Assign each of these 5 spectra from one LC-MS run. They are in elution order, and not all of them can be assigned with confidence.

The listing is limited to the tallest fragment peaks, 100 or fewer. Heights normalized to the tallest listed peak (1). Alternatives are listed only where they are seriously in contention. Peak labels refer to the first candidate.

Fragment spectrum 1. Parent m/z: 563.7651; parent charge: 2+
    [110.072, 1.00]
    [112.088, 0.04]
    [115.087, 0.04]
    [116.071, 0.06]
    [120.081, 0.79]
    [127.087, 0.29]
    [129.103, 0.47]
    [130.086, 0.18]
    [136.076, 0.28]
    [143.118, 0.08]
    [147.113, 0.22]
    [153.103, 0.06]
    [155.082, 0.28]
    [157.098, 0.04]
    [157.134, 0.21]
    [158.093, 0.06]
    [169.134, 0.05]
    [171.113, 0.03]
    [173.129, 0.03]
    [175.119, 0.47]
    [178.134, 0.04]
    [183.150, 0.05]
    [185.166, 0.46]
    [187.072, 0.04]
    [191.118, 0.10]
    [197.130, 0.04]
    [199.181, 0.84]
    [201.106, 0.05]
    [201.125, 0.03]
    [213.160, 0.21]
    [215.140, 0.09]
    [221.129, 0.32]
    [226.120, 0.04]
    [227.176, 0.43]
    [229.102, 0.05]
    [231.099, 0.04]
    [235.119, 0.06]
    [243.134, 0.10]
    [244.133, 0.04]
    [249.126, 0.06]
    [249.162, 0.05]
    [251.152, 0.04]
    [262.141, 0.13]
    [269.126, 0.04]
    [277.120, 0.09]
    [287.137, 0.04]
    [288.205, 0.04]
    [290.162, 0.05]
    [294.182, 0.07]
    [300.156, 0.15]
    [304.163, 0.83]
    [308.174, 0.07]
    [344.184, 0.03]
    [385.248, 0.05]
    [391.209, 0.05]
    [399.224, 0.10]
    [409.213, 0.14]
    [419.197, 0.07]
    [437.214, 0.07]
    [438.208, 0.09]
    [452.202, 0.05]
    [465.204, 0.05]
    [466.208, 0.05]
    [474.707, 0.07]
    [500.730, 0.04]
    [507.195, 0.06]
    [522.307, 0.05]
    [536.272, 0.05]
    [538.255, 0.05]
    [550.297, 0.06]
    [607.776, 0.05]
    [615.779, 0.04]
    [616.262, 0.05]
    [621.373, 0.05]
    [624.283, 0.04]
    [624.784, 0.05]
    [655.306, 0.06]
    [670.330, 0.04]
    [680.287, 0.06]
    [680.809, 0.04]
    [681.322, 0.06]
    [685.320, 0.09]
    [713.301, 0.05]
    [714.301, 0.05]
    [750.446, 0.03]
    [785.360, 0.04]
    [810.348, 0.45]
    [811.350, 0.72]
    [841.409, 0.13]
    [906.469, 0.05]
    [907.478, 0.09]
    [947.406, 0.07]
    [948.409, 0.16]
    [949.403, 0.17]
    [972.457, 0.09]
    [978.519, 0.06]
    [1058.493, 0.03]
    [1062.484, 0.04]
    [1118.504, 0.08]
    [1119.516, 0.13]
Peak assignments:
147.113 → y1 +K
262.141 → y2 +D
409.213 → y3 +F
538.255 → y4 +E
685.320 → y5 +F
841.409 → y7 +GV
972.457 → y8 +M
155.082 → b2 +GP
129.103 → y1-H2O
130.086 → y1-NH3
244.133 → y2-H2O
127.087 → a2
120.081 → imm. F
Match: GPMGVFEFDK
Assignment confidence: 0.95
Other candidates: none close
PTMs: none

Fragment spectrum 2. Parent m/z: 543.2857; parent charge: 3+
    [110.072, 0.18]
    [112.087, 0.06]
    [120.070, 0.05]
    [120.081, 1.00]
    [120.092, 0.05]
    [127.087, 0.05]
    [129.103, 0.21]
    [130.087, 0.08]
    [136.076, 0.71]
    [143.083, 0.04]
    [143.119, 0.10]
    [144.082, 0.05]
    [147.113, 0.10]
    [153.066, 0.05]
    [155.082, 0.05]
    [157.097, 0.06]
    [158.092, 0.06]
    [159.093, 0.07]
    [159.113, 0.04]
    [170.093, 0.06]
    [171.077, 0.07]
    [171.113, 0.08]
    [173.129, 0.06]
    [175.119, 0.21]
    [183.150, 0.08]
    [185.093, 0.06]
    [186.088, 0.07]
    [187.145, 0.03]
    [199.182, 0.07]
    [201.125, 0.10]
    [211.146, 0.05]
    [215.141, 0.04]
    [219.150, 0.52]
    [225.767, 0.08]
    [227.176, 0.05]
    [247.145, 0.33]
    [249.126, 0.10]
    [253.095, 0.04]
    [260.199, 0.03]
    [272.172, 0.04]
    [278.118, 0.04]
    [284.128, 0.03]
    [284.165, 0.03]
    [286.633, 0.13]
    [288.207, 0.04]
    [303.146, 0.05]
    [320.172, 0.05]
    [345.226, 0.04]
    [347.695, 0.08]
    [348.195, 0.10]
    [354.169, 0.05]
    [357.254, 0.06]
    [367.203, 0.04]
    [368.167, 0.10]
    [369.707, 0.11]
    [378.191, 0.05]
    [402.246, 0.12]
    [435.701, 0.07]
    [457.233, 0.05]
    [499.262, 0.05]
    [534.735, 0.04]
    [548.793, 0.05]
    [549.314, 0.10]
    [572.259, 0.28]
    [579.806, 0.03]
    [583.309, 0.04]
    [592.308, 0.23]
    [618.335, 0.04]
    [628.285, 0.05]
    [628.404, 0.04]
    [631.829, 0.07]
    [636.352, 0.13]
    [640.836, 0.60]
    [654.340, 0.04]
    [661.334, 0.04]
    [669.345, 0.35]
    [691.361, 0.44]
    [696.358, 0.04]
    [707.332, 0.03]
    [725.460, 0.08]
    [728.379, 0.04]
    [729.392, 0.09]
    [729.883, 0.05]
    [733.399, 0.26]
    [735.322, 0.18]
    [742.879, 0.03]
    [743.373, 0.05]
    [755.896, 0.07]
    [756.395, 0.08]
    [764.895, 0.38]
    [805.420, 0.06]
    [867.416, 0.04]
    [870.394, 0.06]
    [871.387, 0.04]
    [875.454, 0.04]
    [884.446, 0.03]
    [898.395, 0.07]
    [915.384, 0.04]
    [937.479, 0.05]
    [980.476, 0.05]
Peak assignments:
175.119 → y1 +R
345.226 → y3 +IG
402.246 → y4 +G
549.314 → y5 +F
636.352 → y6 +S
733.399 → y7 +P
367.203 → y7++
499.262 → y9++ +IE(+21.98)
548.793 → y10++ +V
592.308 → y11++ +S
640.836 → y12++ +P
691.361 → y13++ +T
764.895 → y14++ +F
247.145 → b2 +VF
348.195 → b3 +T
158.092 → y1-NH3
618.335 → y6-H2O
980.476 → y9-NH3
583.309 → y11-H2O++
631.829 → y12-H2O++
755.896 → y14-H2O++
219.150 → a2
143.119 → internal GI-CO
157.097 → internal PS-CO
171.113 → internal GI
185.093 → internal PS
249.126 → internal FT
112.087 → imm. R-NH3
120.081 → imm. F
756.395 → y14-H2O++ iso1
Match: VFTPSVIEPSFGIGR + a sodium ion in place of a proton (+21.982 Da) (site open)
Assignment confidence: 0.90
Other candidates: none close

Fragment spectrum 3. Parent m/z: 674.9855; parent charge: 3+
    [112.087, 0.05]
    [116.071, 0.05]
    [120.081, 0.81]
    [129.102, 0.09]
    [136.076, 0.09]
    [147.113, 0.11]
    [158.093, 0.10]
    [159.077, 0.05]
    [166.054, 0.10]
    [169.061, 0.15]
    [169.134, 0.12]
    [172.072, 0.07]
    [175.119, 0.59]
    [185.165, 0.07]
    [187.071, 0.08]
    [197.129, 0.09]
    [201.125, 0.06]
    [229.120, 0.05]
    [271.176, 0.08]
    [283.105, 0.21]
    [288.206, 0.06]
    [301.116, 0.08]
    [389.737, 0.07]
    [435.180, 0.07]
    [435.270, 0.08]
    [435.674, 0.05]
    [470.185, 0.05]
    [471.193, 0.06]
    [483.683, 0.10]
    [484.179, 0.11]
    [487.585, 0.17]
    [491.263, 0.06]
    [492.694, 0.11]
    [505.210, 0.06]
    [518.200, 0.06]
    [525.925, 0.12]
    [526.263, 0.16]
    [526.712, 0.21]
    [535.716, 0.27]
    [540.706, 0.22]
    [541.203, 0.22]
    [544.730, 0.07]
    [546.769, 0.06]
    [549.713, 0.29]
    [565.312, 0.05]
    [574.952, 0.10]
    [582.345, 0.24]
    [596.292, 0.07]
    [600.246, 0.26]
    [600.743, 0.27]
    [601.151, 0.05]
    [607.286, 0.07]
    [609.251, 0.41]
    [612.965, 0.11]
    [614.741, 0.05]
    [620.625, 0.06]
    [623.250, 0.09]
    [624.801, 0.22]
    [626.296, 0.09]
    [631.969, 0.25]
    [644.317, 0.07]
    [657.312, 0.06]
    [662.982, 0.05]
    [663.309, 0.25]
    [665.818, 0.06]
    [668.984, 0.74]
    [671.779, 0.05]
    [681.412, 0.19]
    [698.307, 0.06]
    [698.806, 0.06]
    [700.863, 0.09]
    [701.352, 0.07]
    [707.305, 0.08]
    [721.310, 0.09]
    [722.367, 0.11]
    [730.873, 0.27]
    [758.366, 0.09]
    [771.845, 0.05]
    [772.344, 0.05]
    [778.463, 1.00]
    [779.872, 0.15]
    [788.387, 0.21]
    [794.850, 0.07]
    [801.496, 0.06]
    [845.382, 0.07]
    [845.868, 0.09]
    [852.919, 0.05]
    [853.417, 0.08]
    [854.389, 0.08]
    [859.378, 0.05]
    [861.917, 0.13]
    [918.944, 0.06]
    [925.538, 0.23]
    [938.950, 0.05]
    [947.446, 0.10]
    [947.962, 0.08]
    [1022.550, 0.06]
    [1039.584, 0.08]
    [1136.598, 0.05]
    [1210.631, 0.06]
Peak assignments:
175.119 → y1 +R
288.206 → y2 +I
435.270 → y3 +F
582.345 → y4 +F
681.412 → y5 +V
778.463 → y6 +P
389.737 → y6++
925.538 → y7 +F
1039.584 → y8 +N
1210.631 → y10 +GN
788.387 → y13++ +D(+37.95)LV
861.917 → y14++ +F
574.952 → y14+++
918.944 → y15++ +N
612.965 → y15+++
947.446 → y16++ +G
631.969 → y16+++
187.071 → b2 +EG
301.116 → b3 +N
601.151 → b5 +FD(+37.95)
158.093 → y1-NH3
271.176 → y2-NH3
565.312 → y4-NH3
1022.550 → y8-NH3
1136.598 → y9-NH3
779.872 → y13-NH3++
852.919 → y14-H2O++
853.417 → y14-NH3++
938.950 → y16-NH3++
169.061 → b2-H2O
283.105 → b3-H2O
159.077 → a2
668.984 → precursor-H2O+++
169.134 → internal PV-CO
172.072 → internal GN
197.129 → internal PV
491.263 → internal FPVF
112.087 → imm. R-NH3
120.081 → imm. F
Match: EGNFDLVGNNFPVFFIR plus a calcium ion in place of two protons (+37.947 Da), site not determined
Assignment confidence: 0.90
Other candidates: none close

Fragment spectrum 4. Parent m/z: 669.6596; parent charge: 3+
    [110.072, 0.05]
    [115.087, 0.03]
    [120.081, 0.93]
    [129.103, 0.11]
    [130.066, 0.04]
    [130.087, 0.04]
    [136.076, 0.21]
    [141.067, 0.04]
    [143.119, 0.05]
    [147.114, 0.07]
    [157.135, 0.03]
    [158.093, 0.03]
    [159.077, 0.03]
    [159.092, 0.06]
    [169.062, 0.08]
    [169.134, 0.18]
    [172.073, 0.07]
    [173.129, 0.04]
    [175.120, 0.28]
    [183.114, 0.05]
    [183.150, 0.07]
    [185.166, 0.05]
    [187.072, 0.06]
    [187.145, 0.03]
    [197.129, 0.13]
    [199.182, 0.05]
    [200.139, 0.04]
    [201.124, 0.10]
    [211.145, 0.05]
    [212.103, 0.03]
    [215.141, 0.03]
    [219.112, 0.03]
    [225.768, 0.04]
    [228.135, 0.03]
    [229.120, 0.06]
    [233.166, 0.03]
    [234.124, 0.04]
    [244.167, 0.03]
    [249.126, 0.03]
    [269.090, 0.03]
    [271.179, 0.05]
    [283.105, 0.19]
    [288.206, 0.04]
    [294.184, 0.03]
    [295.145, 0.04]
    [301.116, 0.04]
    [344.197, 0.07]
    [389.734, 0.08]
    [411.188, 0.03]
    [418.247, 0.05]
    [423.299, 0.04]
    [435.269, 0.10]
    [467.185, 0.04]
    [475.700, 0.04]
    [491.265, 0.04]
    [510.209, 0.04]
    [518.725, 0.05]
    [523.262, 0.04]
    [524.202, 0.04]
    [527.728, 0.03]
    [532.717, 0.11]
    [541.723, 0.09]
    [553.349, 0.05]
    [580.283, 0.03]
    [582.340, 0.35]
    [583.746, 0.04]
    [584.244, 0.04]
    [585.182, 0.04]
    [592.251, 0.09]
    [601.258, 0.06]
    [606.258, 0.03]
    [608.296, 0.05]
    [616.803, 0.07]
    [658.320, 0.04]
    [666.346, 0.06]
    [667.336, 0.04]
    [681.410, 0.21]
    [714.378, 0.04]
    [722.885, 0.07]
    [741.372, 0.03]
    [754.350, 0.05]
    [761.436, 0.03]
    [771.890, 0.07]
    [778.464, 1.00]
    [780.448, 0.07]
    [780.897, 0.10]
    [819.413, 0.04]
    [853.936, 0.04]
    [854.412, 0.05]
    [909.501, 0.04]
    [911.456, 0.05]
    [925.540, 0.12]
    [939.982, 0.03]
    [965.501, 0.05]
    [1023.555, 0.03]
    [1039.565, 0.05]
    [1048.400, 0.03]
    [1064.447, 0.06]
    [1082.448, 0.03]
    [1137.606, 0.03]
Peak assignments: none
Match: no confident match

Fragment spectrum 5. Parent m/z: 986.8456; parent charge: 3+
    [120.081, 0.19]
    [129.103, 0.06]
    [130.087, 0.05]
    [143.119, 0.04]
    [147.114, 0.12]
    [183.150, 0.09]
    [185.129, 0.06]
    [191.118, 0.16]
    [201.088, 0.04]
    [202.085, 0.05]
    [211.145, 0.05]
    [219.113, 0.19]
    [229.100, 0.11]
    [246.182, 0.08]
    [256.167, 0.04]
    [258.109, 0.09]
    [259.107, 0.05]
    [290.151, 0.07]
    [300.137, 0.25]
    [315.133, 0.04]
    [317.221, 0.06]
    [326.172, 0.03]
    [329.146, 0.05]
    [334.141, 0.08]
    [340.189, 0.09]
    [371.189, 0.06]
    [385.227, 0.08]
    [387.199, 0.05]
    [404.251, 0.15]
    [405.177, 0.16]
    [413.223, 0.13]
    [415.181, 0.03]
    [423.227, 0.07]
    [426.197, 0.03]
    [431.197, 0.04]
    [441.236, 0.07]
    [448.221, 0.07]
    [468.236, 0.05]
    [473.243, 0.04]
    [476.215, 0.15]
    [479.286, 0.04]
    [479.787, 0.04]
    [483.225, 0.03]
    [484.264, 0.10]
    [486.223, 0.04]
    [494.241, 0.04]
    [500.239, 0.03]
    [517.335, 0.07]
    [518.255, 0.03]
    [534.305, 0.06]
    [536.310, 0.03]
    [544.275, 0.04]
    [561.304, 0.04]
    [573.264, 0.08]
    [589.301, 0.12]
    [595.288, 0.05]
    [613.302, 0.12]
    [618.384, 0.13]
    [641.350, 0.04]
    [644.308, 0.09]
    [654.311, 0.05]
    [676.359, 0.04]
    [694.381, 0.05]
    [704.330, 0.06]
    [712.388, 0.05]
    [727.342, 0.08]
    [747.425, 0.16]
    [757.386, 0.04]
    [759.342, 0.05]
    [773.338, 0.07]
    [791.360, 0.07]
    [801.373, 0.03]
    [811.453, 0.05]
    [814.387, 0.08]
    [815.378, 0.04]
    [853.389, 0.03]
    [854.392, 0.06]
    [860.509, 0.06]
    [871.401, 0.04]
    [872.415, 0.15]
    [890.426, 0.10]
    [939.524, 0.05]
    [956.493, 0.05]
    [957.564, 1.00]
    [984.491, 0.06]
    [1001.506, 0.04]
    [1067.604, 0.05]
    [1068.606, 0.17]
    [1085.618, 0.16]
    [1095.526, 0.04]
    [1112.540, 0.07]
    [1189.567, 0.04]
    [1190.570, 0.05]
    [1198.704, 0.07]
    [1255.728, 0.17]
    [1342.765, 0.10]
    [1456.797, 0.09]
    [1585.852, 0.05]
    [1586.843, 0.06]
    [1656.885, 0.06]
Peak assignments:
147.114 → y1 +K
246.182 → y2 +V
317.221 → y3 +A
404.251 → y4 +S
517.335 → y5 +L
618.384 → y6 +T
747.425 → y7 +E
860.509 → y8 +I
957.564 → y9 +P
479.286 → y9++
1085.618 → y10 +Q
1198.704 → y11 +L
1255.728 → y12 +G
1342.765 → y13 +S
1456.797 → y14 +N
1585.852 → y15 +E
1656.885 → y16 +A
219.113 → b2 +AF
290.151 → b3 +A
405.177 → b4 +D
476.215 → b5 +A
589.301 → b6 +L
704.330 → b7 +D
791.360 → b8 +S
890.426 → b9 +V
1189.567 → b12 +PMA
129.103 → y1-H2O
130.087 → y1-NH3
1067.604 → y10-H2O
1068.606 → y10-NH3
534.305 → y10-H2O++
773.338 → b8-H2O
872.415 → b9-H2O
191.118 → a2
448.221 → a5
561.304 → a6
183.150 → internal PI-CO
185.129 → internal AL
201.088 → internal AE
202.085 → internal NS
211.145 → internal PI
229.100 → internal PM
256.167 → internal ALA
258.109 → internal ADA
259.107 → internal NSG
300.137 → internal PMA
315.133 → internal AEN
334.141 → internal FAD
340.189 → internal PIE
413.223 → internal PMAL
415.181 → internal DALD
441.236 → internal PIET
613.302 → internal PMALAE
641.350 → internal PIETLS
120.081 → imm. F
479.787 → y9++ iso1
1190.570 → b12 iso1
1586.843 → y15 iso1
Match: AFADALDSVPMALAENSGLQPIETLSAVK
Assignment confidence: 0.99
Other candidates: none close
PTMs: none

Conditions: The digest was prepared with trypsin. Spectra were acquired by HCD fragmentation.